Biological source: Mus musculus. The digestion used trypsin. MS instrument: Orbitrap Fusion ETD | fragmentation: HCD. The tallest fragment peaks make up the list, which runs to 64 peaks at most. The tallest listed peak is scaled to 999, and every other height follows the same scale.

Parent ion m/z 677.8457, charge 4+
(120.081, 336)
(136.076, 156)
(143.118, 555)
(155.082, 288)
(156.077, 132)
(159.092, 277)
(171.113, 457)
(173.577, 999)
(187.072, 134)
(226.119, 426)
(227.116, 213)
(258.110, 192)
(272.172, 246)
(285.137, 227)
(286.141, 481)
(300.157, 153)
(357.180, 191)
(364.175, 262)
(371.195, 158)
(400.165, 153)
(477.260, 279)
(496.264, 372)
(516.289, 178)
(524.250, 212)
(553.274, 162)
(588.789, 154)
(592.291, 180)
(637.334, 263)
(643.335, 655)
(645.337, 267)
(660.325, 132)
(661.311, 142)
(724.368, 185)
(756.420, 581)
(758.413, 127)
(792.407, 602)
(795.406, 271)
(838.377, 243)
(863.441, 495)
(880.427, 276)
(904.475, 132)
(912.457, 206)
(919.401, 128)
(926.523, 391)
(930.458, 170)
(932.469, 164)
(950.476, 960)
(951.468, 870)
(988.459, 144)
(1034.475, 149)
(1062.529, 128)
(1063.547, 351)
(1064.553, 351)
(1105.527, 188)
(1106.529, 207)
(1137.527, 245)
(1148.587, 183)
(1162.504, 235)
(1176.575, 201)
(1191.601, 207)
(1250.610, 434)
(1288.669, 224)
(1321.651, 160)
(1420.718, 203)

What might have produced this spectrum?
VADALASAAGHLDDLPGALSALSDLHAH - very strong, 99%

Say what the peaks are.
156.077 [y1]; 227.116 [y2]; 364.175 [y3]; 477.260 [y4]; 592.291 [y5]; 792.407 [y7]; 863.441 [y8]; 950.476 [y9]; 1063.547 [y10]; 1191.601 [y12]; 1288.669 [y13]; 171.113 [b2]; 286.141 [b3]; 357.180 [b4]; 1420.718 [b15]; 661.311 [y6-H2O]; 932.469 [y9-H2O]; 143.118 [a2]; 226.119 [PGA internal]; 258.110 [ADA internal]; 300.157 [DAL internal]; 371.195 [ADAL internal]; 1064.553 [y10 iso1]

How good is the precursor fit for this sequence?
Computed m/z 677.8464, giving -1.1 ppm error.

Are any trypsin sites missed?
None.

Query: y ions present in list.
y1, y2, y3, y4, y5, y7, y8, y9, y10, y12 and y13.